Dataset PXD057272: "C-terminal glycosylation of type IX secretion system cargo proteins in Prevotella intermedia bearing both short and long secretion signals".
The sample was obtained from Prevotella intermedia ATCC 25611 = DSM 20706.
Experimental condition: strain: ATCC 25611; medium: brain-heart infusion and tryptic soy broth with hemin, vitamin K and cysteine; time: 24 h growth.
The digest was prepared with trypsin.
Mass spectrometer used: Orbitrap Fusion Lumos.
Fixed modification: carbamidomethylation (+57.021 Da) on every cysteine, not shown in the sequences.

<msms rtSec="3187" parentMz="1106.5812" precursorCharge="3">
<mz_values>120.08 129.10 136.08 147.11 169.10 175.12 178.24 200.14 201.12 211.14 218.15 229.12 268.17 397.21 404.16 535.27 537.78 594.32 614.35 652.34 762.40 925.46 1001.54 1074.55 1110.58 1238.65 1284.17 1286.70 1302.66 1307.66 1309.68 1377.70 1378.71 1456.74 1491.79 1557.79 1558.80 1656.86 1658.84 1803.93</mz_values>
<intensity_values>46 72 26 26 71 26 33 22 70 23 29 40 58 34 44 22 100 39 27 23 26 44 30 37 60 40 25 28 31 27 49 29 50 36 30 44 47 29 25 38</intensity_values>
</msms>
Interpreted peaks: {"y1 +K": 147.11, "y2 +A": 218.15, "y5 +TSE": 535.27, "y7 +NL": 762.40, "y8 +Y": 925.46, "y10 +GK": 1110.58, "y11 +Q": 1238.65, "y12 +A": 1309.68, "y13 +F": 1456.74, "y14 +T": 1557.79, "y15 +V": 1656.86, "y16 +F": 1803.93, "b2 +EV": 229.12, "b4 +PA": 397.21, "b9": 1001.54, "b11 2+ +VS": 594.32, "b12 +D": 1302.66, "y1-H2O": 129.10, "y2-H2O": 200.14, "a2": 201.12, "PA internal": 169.10, "VPA internal": 268.17, "F immonium": 120.08, "Y immonium": 136.08, "y14 M+1": 1558.80}
Best match: EVPAVKEFTVSDLVFVTFAQGKYNLTSEAK
How sure: 99%
Mods: none
Elemental formula: C153H237N35O47
Matched intensity: 66%
Backbone bonds with an ion: 17 of 29
Precursor neutral mass: 3316.722 Da
Residues whose order the peaks leave open: E1-V2, P3-A4, V5-T9, V10-S11, L13-V14, G21-K22, N24-L25, T26-E28